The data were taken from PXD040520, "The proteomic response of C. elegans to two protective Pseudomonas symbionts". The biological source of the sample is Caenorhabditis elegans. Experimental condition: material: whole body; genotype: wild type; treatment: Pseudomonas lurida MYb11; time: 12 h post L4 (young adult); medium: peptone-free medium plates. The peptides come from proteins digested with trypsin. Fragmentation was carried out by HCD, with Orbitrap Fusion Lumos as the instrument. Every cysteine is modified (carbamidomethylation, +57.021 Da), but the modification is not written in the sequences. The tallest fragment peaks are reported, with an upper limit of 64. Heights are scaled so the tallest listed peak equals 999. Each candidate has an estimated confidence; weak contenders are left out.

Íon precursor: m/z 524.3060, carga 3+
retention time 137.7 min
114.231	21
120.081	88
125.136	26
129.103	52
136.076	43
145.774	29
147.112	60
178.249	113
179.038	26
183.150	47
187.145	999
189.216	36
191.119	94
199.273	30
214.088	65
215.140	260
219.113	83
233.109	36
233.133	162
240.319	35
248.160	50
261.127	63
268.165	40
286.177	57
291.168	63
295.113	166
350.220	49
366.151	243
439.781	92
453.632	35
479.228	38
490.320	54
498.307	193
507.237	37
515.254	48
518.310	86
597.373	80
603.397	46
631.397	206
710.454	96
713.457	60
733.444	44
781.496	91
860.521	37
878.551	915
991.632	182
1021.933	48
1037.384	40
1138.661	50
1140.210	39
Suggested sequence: TLAFM(+15.99)LPALVHITK
Match confidence: confident
Mods: oxidation on M5 | Calculated monoisotopic mass: 1569.8953 Da | Matched intensity: 81% | Bonds covered: 11 of 13 | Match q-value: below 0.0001 | Taxon: Caenorhabditis elegans
Fragment matches: {"y1": 147.112, "y2": 248.160, "y4": 498.307, "y5": 597.373, "y6": 710.454, "y7": 781.496, "y8": 878.551, "y8(2+)": 439.781, "y9": 991.632, "y10": 1138.661, "b2": 215.140, "b3": 286.177, "y1-18": 129.103, "y8-18": 860.521, "b3-18": 268.165, "a2": 187.145, "precursor-18(3+)": 518.310, "int(AF-28)": 191.119, "int(AF)": 219.113, "int(M(+15.99)L-28)": 233.133, "int(M(+15.99)L)": 261.127, "int(FM(+15.99))": 295.113, "int(LVH)": 350.220, "int(AFM(+15.99))": 366.151, "int(PALVHI)": 631.397, "immonium F": 120.081}